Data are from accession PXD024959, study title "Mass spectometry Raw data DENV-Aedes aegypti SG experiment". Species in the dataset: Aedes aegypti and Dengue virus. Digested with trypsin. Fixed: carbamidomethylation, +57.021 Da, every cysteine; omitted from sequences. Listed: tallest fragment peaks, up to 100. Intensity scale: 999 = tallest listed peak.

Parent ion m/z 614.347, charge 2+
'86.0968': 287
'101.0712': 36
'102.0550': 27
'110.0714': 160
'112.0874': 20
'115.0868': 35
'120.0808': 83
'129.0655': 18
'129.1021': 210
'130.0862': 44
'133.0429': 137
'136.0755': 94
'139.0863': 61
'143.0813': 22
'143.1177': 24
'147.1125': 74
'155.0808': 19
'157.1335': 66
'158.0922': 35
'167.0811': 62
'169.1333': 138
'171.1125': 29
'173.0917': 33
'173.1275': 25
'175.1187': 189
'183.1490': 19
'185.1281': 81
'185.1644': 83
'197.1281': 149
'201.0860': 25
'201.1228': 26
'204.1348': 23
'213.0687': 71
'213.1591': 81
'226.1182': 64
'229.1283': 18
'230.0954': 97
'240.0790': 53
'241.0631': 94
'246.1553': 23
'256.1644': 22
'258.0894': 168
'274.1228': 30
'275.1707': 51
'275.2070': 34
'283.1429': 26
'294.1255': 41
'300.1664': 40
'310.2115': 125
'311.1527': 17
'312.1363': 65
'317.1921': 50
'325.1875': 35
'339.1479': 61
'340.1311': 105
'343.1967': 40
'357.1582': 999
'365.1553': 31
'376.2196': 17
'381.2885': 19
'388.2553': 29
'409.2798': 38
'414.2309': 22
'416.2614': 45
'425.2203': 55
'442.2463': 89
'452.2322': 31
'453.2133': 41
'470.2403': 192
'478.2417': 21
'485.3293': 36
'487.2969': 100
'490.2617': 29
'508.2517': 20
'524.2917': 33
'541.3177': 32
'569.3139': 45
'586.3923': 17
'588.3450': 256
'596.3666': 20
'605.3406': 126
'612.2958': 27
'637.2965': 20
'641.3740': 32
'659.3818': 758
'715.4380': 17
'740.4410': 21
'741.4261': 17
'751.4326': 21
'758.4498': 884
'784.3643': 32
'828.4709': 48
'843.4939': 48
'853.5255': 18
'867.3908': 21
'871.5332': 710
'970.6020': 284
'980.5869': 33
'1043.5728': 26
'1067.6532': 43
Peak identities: {"86.0968": "imm(L/I)", "112.0874": "imm(R-NH3)", "115.0868": "internal AA-CO", "133.0429": "a1", "143.0813": "internal AA", "143.1177": "internal VA-CO", "155.0808": "internal AT-H2O", "158.0922": "y1-NH3", "169.1333": "internal PV-CO", "171.1125": "internal VA", "173.0917": "internal AT", "175.1187": "y1", "185.1644": "internal VL-CO", "197.1281": "internal PV", "213.1591": "internal VL", "229.1283": "y2-NH3", "230.0954": "a2", "240.0790": "b2-H2O", "246.1553": "y2", "258.0894": "b2", "300.1664": "y3-NH3", "310.2115": "internal PVL", "317.1921": "y3", "339.1479": "b3-H2O", "343.1967": "internal VATA", "357.1582": "b3", "409.2798": "internal PVLV", "416.2614": "y4", "442.2463": "a4", "452.2322": "b4-H2O", "470.2403": "b4", "487.2969": "y5", "541.3177": "a5", "569.3139": "b5", "588.3450": "y6", "605.3406": "precursor-H2O^2+", "641.3740": "y7-H2O", "659.3818": "y7", "740.4410": "y8-H2O", "741.4261": "y8-NH3", "758.4498": "y8", "853.5255": "y9-H2O", "871.5332": "y9", "970.6020": "y10", "1067.6532": "y11"}
Proposed peptides:
- CPVLVATAVAAR | very high
Calculated mass: 1226.6805 Da
Explained intensity: 73%
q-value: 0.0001
Measured neutral mass: 1226.679 Da